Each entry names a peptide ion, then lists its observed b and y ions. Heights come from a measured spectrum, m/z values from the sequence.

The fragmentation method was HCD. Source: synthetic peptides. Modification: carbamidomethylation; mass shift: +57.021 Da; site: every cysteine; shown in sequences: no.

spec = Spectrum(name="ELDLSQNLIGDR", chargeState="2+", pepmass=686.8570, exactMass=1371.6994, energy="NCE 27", mz=[902.469, 347.167, 460.251, 815.437, 1130.580, 358.161, 243.134, 175.119, 1015.553, 913.463, 573.336, 1026.547, 290.146, 471.245, 558.277], intensity=[100, 81, 48, 44, 41, 39, 30, 21, 16, 15, 15, 13, 9, 9, 9], annotation=["y8", "y3", "y4", "y7", "y10", "b3", "b2", "y1", "y9", "b8", "y5", "b9", "y2", "b4", "b5"])

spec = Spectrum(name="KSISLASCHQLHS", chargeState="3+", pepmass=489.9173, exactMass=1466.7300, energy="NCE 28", mz=[484.251, 670.325, 570.267, 626.809, 613.322, 556.779, 243.109, 621.310, 470.209, 434.690, 868.373, 526.751, 106.050, 939.410, 311.159, 529.334, 391.174, 492.750, 356.193, 216.134, 781.341, 600.372, 1139.526, 681.851, 329.218, 847.434, 687.404, 416.250, 300.689, 1052.494, 984.493, 344.205], intensity=[100, 34, 16, 13, 7, 6, 5, 5, 5, 4, 4, 4, 4, 4, 3, 3, 2, 2, 2, 2, 2, 2, 2, 1, 1, 1, 1, 1, 1, 1, 1, 1], annotation=["y4", "y12^2", "y10^2", "y11^2", "b11^2", "b10^2", "y2", "y5", "y8^2", "y7^2", "y7", "y9^2", "y1", "y8", "y5^2", "b5", "y6^2", "b9^2", "y3", "b2", "y6", "b6", "y10", "b12^2", "b3", "b8", "b7", "b4", "b6^2", "y9", "b9", "b7^2"])

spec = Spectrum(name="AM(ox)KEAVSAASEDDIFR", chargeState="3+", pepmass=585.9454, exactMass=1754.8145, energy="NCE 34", mz=[881.400, 665.325, 794.368, 952.437, 550.298, 435.271, 322.187, 175.119, 547.254, 804.392, 1023.474, 646.323, 733.355, 1110.506, 705.331, 476.217, 402.700, 219.080, 875.429, 367.181, 347.175, 438.218, 481.734, 274.131, 323.665, 441.204], intensity=[100, 75, 43, 39, 38, 36, 22, 19, 13, 12, 11, 11, 10, 9, 9, 7, 7, 6, 5, 3, 2, 2, 2, 2, 1, 1], annotation=["y7", "y5", "y6", "y8", "y4", "y3", "y2", "y1", "b5", "b8", "y9", "b6", "b7", "y10", "y13^2", "b4", "b8^2", "b2", "b9", "b7^2", "b3", "b9^2", "b10^2", "b5^2", "b6^2", "y7^2"])

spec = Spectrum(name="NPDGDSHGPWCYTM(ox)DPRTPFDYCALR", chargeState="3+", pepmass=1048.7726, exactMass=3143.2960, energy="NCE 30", mz=[698.346, 682.334, 1395.684, 175.119, 780.291, 723.269, 1041.482, 1211.524, 1749.627, 1183.014, 212.103, 1142.530, 499.178, 586.210, 327.130], intensity=[100, 13, 5, 4, 4, 4, 3, 3, 2, 2, 1, 1, 1, 1, 1], annotation=["y11^2", "y5", "y11", "y1", "b8", "b7", "y8", "y19^2", "b15", "y18^2", "b2", "y9", "b5", "b6", "b3"])

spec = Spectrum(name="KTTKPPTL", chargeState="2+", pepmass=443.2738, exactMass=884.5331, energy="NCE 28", mz=[427.255, 757.445, 656.398, 377.727, 555.350, 230.150, 330.202, 459.293, 132.102, 556.345, 233.150, 331.198, 327.203, 754.446, 278.676, 379.226, 653.398, 278.179], intensity=[100, 36, 22, 8, 8, 6, 5, 4, 4, 3, 3, 3, 3, 1, 1, 1, 1, 1], annotation=["y4", "y7", "y6", "b7^2", "y5", "b2", "y3", "b4", "y1", "b5", "y2", "b3", "b6^2", "b7", "b5^2", "y7^2", "b6", "y5^2"])

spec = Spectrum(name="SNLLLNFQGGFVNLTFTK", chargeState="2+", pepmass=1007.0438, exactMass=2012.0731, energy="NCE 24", mz=[315.166, 428.250, 1083.583, 1472.753, 202.082, 1211.642, 541.334, 723.404, 496.277, 1358.710, 395.229, 1585.837, 248.160, 1026.562, 802.446, 822.472, 655.377, 147.113, 609.361, 969.540, 930.504, 849.964, 793.422, 906.506, 1517.811, 987.526, 1698.921, 1290.684, 1044.547, 1191.616, 736.880, 1404.727, 679.859, 1618.859, 606.325], intensity=[100, 64, 58, 40, 37, 31, 28, 27, 27, 25, 23, 19, 17, 15, 15, 13, 9, 9, 9, 8, 5, 4, 4, 3, 3, 3, 3, 2, 2, 2, 1, 1, 1, 1, 1], annotation=["b3", "b4", "y10", "y13", "b2", "y11", "b5", "y6", "y4", "y12", "y3", "y14", "y2", "y9", "b7", "y7", "b6", "y1", "y5", "y8", "b8", "y15^2", "y14^2", "y16^2", "b14", "b9", "y15", "b12", "b10", "b11", "y13^2", "b13", "y12^2", "b15", "y11^2"])

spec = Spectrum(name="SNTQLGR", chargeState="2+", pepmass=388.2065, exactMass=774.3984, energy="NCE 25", mz=[574.331, 345.224, 473.283, 202.082, 232.140, 303.130, 287.669, 175.119, 688.374, 237.145, 344.690, 431.188, 544.273], intensity=[100, 64, 49, 45, 35, 13, 10, 7, 5, 3, 2, 1, 1], annotation=["y5", "y3", "y4", "b2", "y2", "b3", "y5^2", "y1", "y6", "y4^2", "y6^2", "b4", "b5"])

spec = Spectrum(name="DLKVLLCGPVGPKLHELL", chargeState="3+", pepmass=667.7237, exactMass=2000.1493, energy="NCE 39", mz=[456.282, 569.366, 132.102, 245.186, 229.118, 906.541, 511.287, 357.213, 899.502, 682.450, 849.519, 1159.683, 1102.662, 660.361, 752.466, 624.372, 814.471, 580.345, 1319.714, 1005.609, 551.835, 716.903, 374.229], intensity=[100, 58, 44, 40, 39, 39, 39, 35, 34, 27, 27, 20, 15, 14, 12, 12, 11, 11, 10, 8, 8, 6, 6], annotation=["b4", "b5", "y1", "y2", "b2", "y8", "y4", "b3", "b8", "b6", "y7", "y11", "y10", "y12^2", "y6", "y5", "b15^2", "y11^2", "y12", "y9", "y10^2", "y13^2", "y3"])

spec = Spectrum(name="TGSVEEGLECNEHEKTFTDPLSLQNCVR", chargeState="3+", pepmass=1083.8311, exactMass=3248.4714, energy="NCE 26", mz=[1086.572, 1082.460, 1324.116, 543.790, 246.108, 1453.158, 1388.637, 1239.063, 876.436, 1302.647, 1174.542, 1201.599, 474.219, 900.889, 974.423, 603.262, 676.320, 345.177, 839.933, 789.404, 904.454, 1449.715, 972.983, 1024.947, 1295.605, 548.261, 175.119, 902.410, 159.076, 850.365, 773.368, 1094.526, 1550.763, 1187.529, 1231.045, 660.284, 1037.505, 989.520, 1442.585, 1287.587, 434.218, 1571.628, 1305.526, 1502.692, 274.187, 1408.638, 1546.208, 1351.616, 601.303, 1176.484, 1130.987, 395.205, 775.885], intensity=[100, 59, 35, 22, 22, 21, 20, 19, 18, 17, 15, 15, 14, 14, 13, 12, 11, 11, 10, 8, 8, 8, 8, 8, 8, 7, 7, 7, 7, 7, 6, 5, 5, 5, 5, 5, 4, 4, 3, 3, 3, 3, 3, 2, 2, 1, 1, 1, 1, 1, 1, 1, 1], annotation=["y9", "b19^2", "y22^2", "y9^2", "b3", "y24^2", "y23^2", "y20^2", "y7", "y11", "y19^2", "y10", "b5", "b16^2", "b17^2", "b6", "y5", "b4", "y14^2", "y6", "y15^2", "y12", "y16^2", "b18^2", "y21^2", "y4", "y1", "b9", "b2", "b15^2", "b8", "y18^2", "y13", "b21^2", "b22^2", "b7", "y17^2", "y8", "b13", "b23^2", "y3", "b14", "b12", "y25^2", "y2", "b25^2", "y26^2", "b24^2", "y10^2", "b11", "b20^2", "y6^2", "y13^2"])

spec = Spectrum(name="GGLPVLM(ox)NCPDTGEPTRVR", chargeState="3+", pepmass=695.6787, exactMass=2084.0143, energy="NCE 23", mz=[929.451, 831.390, 774.848, 880.925, 701.331, 228.134, 458.254, 424.255, 537.340, 644.309, 564.294, 325.187, 684.375, 314.698, 915.501, 1170.528, 175.119], intensity=[100, 37, 28, 16, 15, 13, 10, 9, 6, 5, 5, 5, 4, 2, 2, 1, 1], annotation=["y16^2", "y14^2", "y13^2", "y15^2", "y12^2", "b3", "y8^2", "b5", "b6", "y11^2", "y10^2", "b4", "b7", "y5^2", "y8", "b11", "y1"])

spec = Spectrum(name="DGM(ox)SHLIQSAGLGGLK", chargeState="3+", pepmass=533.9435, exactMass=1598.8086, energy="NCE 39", mz=[544.345, 374.240, 702.414, 657.266, 544.182, 615.382, 147.113, 770.350, 317.218, 487.324, 260.197, 173.056, 830.473, 329.137, 943.557, 320.091, 272.595, 597.354, 1056.641, 244.166, 898.409, 742.898, 385.679, 449.708, 640.870, 557.253, 407.123, 308.195, 985.441, 1113.499, 493.224, 714.387], intensity=[100, 87, 71, 66, 52, 41, 32, 29, 25, 22, 18, 15, 12, 8, 8, 6, 5, 4, 4, 3, 3, 3, 2, 2, 2, 2, 2, 1, 1, 1, 1, 1], annotation=["y6", "y4", "y8", "b6", "b5", "y7", "y1", "b7", "y3", "y5", "y2", "b2", "y9", "b6^2", "y10", "b3", "b5^2", "y12^2", "y11", "y5^2", "b8", "y15^2", "b7^2", "b8^2", "y13^2", "b11^2", "b4", "y7^2", "b9", "b11", "b9^2", "y14^2"])